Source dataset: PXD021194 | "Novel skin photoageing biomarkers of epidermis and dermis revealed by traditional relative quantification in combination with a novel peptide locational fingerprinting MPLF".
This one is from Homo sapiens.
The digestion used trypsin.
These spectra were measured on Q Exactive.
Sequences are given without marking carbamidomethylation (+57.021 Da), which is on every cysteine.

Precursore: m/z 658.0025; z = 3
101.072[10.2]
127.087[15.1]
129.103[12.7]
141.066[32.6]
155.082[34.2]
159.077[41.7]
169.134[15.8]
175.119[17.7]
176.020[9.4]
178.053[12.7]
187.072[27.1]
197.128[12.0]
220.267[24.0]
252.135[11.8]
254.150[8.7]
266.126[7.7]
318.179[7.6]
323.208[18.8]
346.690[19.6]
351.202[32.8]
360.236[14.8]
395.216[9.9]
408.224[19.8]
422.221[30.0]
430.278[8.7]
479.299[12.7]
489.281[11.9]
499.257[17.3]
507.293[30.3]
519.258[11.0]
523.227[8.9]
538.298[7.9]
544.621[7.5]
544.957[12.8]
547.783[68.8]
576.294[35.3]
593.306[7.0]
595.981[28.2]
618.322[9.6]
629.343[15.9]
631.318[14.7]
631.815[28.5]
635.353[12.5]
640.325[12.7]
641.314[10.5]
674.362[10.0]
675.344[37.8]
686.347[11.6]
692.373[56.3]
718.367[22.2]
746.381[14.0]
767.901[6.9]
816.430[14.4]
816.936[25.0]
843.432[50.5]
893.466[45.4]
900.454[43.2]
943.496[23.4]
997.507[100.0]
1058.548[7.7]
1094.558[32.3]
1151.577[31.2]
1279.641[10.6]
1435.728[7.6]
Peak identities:
* 175.12 = y1 +R
* 360.24 = y3 +GK
* 489.28 = y4 +E
* 618.32 = y5 +E
* 675.34 = y6 +G
* 746.38 = y7 +A
* 843.43 = y8 +P
* 422.22 = y8²⁺
* 900.45 = y9 +G
* 997.51 = y10 +P
* 499.26 = y10²⁺
* 1094.56 = y11 +P
* 547.78 = y11²⁺
* 1151.58 = y12 +G
* 576.29 = y12²⁺
* 1279.64 = y13 +Q
* 640.33 = y13²⁺
* 1435.73 = y15 +GV
* 718.37 = y15²⁺
* 767.90 = y16²⁺ +V
* 816.43 = y17²⁺ +P
* 893.47 = y19²⁺ +PG
* 595.98 = y19³⁺
* 187.07 = b2 +GE
* 631.32 = y13-H2O²⁺
* 631.82 = y13-NH3²⁺
* 519.26 = b6-H2O
* 159.08 = a2
* 127.09 = internal PG-CO
* 155.08 = internal PG
* 169.13 = internal PV-CO
* 197.13 = internal PV
* 252.14 = internal PGP
* 254.15 = internal GPV
* 351.20 = internal PGPV
* 408.22 = internal PGPVG
* 507.29 = internal PGPVGV
* 538.30 = internal PVGVQG
* 101.07 = immonium Q
* 816.94 = y17²⁺ iso1
Best hit: GEPGPVGVQGPPGPAGEEGKR
Est. probability: 0.99
Mass error: +2.4 ppm; Matched intensity: 74%; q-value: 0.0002; From protein: Collagen alpha-1(I) chain (COL1A1, P02452); Residues: 449-469; Protein's organism: Homo sapiens; Measured neutral mass: 1970.986 Da